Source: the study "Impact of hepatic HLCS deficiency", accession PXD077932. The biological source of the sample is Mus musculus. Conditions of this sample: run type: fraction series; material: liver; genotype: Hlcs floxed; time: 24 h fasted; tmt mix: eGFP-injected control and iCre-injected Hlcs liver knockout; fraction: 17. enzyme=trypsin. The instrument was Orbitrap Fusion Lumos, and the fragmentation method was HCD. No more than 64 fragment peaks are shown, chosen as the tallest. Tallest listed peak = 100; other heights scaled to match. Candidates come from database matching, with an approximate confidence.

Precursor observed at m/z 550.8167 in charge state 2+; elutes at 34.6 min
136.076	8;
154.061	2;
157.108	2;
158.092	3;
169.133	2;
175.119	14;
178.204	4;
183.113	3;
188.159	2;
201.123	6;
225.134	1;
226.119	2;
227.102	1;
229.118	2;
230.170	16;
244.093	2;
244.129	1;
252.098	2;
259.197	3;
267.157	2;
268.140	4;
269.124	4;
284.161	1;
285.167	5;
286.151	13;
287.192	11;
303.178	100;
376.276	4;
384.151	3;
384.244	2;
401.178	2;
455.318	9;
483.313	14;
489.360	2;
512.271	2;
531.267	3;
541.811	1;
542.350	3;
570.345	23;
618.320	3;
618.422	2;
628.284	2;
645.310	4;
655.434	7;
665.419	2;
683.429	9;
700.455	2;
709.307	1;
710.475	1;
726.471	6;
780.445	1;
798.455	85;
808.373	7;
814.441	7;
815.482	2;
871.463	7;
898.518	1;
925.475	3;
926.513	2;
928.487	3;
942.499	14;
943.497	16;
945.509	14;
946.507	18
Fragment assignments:
- y1+ +R, 175.119
- y2+ +Q, 303.178
- y5+ +SLD, 618.320
- y7+ +PV, 814.441
- b1+ +(tmt)-G, 287.192
- b2+ +P, 384.244
- b3+ +V, 483.313
- b4+ +S, 570.345
- b5+ +L, 683.429
- b6+ +D, 798.455
- b7+ +Q, 926.513
- y1-H2O+, 157.108
- y1-NH3+, 158.092
- y2-H2O+, 285.167
- y2-NH3+, 286.151
- y3-NH3+, 401.178
- b5-H2O+, 665.419
- b6-H2O+, 780.445
- a1+, 259.197
- a3+, 455.318
- a4+, 542.350
- a5+, 655.434
- a7+, 898.518
- precursor-H2O++, 541.811
- SL-H2O internal, 183.113
- SL internal, 201.123
- LD internal, 229.118
- DQ internal, 244.093
- PVS internal, 284.161
- PVSLD internal, 512.271
- tag ion, 230.170
Top hit: (tmt)-GPVSLDQR
P(correct): 0.99
Error: -0.0 ppm; Share of listed intensity explained: 70%; Neutral mass: 1099.619 Da